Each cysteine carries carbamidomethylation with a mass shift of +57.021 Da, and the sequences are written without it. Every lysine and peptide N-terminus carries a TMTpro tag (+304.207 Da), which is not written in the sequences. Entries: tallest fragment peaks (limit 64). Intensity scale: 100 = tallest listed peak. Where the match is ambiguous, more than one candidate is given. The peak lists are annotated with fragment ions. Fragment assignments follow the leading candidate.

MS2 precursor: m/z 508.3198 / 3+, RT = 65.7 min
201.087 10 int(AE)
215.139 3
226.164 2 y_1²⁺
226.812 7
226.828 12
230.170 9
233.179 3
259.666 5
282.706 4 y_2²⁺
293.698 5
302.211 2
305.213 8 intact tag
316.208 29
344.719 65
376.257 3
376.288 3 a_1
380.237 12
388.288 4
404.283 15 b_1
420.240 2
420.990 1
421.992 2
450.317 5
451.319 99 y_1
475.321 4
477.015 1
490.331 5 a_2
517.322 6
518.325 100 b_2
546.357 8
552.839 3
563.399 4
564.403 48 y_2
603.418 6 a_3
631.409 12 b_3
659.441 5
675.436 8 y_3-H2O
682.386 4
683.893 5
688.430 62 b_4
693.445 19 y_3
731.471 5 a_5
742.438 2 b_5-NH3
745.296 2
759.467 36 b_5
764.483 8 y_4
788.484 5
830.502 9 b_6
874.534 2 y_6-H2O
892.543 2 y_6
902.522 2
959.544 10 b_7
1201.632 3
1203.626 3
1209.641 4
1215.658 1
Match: VNIGAAELK (prob. 99%)
Modified residues: only the fixed ones
Calculated monoisotopic mass: 1521.9376 Da
Precursor mass error: -0.0 ppm
Backbone bonds with an ion: 8 of 8
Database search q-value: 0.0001
Order not shown by the fragments: none

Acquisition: Proteins were cut into peptides with trypsin. Note that the instrument was Orbitrap Fusion Lumos.